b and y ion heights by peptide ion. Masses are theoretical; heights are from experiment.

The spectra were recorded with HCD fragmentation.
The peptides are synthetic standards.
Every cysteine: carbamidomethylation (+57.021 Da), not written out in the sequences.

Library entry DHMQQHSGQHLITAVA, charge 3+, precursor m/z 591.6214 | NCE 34
127.050 1 b2^2+
189.123 20 y2
253.093 29 b2
384.134 9 b3
389.158 4 b6^2+
432.674 2 b7^2+
512.192 4 b4
525.215 10 b9^2+
593.744 100 b10^2+
640.251 5 b5
650.286 43 b11^2+
706.828 12 b12^2+
757.352 6 b13^2+
777.310 2 b6
792.870 6 b14^2+
1049.422 5 b9

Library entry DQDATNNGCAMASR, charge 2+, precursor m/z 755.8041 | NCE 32
175.119 26 y1
244.093 61 b2
262.151 27 y2
333.188 49 y3
359.120 73 b3
430.157 13 b4
464.229 35 y4
535.266 32 y5
695.296 23 y6
752.318 58 y7
866.361 66 y8
980.404 92 y9
1081.451 100 y10
1152.488 37 y11
1267.515 57 y12

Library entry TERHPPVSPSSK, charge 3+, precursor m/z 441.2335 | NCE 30
147.113 18 y1
234.145 5 y2
262.632 14 b4^2+
311.159 11 b5^2+
321.177 5 y3
351.195 24 y7^2+
359.685 11 b6^2+
387.199 47 b3
399.721 100 y8^2+
409.219 6 b7^2+
418.230 18 y4
452.735 18 b8^2+
505.262 25 y5
524.258 95 b4
604.330 5 y6
701.383 49 y7
798.436 4 y8
817.432 4 b7
904.464 4 b8

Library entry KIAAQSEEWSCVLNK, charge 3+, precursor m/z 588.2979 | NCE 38
131.081 13 y2^2+
147.113 71 y1
242.186 14 b2
261.156 100 y2
313.223 12 b3
374.240 67 y3
384.261 15 b4
473.308 34 y4
512.319 19 b5
599.351 18 b6
633.339 37 y5
720.371 73 y6
728.394 23 b7
857.436 37 b8
906.450 23 y7
1035.493 11 y8

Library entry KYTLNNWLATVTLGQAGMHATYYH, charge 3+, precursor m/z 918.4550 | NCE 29
156.077 100 y1
292.166 4 b2
319.140 19 y2
393.213 4 b3
396.177 7 y6^2+
460.735 6 b7^2+
482.203 7 y3
490.208 10 y8^2+
506.297 5 b4
517.277 8 b8^2+
525.727 12 y9^2+
552.795 8 b9^2+
583.251 8 y4
589.756 4 y10^2+
603.319 16 b10^2+
618.267 24 y11^2+
620.340 4 b5
654.288 15 y5
674.809 15 y12^2+
703.377 17 b12^2+
725.333 16 y13^2+
734.383 9 b6
774.867 5 y14^2+
788.430 10 b14^2+
791.347 16 y6
825.391 7 y15^2+
887.978 8 b16^2+
917.451 10 y17^2+
920.462 18 b7
979.409 26 y8
1033.547 19 b8
1050.446 22 y9
1086.057 5 b20^2+
1104.584 22 b9
1136.581 7 b21^2+
1178.505 6 y10
1205.631 12 b10
1218.112 5 b22^2+
1231.600 6 y22^2+
1235.526 38 y11
1299.644 10 b23^2+
1304.700 7 b11
1348.610 10 y12